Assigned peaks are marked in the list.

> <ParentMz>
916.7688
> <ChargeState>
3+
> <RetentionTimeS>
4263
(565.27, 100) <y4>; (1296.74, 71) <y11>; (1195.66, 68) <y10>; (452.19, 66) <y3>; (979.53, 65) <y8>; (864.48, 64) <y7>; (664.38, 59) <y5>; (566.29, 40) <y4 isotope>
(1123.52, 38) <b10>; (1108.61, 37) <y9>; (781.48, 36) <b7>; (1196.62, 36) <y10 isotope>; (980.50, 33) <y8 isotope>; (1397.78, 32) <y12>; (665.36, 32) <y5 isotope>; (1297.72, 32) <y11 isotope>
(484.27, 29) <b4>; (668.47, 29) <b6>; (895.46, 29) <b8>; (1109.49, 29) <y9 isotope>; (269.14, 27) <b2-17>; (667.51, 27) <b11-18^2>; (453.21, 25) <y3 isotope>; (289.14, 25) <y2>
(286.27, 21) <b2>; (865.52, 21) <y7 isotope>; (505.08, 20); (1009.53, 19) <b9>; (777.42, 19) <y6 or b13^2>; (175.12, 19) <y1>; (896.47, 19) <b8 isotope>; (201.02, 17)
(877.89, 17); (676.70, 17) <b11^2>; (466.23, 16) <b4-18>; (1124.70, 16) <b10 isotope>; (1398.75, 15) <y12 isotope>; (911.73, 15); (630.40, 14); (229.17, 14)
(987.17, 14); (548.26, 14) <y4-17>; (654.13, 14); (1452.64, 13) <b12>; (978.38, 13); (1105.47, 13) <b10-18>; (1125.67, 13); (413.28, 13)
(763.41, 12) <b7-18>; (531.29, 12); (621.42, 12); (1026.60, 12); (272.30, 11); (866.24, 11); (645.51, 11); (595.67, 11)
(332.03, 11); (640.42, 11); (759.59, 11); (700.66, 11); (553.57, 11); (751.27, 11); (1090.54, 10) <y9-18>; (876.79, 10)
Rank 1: ERPTPSLNNNC[+125.0477]TTSEDSLVLYNR 99%
Modified residues: N-ethylmaleimide on C11; Theoretical neutral mass: 2747.2821 Da; Intensity explained: 80%; Cleavages seen: 18 of 22; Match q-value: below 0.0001

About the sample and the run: Organisms in this study: Homo sapiens and Mus musculus. Conditions of this sample: extract: in-gel tryptic digest. Digested with trypsin. Instrument and fragmentation method: Orbitrap Fusion Lumos, HCD. Fragment tolerance: 0.5 m/z.